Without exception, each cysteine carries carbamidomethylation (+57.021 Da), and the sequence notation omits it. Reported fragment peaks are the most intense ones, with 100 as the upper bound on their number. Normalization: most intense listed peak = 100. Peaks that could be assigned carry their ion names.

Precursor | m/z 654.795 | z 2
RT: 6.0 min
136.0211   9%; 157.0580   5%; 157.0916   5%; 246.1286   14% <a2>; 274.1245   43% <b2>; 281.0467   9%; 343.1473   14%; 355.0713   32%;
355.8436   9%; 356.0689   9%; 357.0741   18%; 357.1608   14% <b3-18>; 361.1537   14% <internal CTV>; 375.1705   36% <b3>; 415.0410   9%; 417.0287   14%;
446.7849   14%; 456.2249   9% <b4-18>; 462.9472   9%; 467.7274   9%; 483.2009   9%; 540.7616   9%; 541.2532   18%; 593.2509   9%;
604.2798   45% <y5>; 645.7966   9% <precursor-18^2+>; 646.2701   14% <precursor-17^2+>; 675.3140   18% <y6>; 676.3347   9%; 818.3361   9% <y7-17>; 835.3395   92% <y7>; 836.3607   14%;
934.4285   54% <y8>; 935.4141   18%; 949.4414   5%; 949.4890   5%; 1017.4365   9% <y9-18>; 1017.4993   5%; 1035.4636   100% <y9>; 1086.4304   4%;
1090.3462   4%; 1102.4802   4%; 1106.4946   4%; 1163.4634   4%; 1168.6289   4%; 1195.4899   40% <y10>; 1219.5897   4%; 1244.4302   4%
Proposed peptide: ICTVCASNNNR, 99%
Mods: only the fixed ones | Chemical formula: C49H85N19O19S2 | Calculated monoisotopic mass: 1307.5711 Da | Backbone bonds with an ion: 6 of 10 | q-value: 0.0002

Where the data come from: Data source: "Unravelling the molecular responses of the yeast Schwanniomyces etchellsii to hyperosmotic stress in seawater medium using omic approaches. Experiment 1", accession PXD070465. Experimental condition: organism: Schwanniomyces etchellsii; strain: CECT 11406; material: yeast cells. Digested with trypsin. Run on TripleTOF 6600+.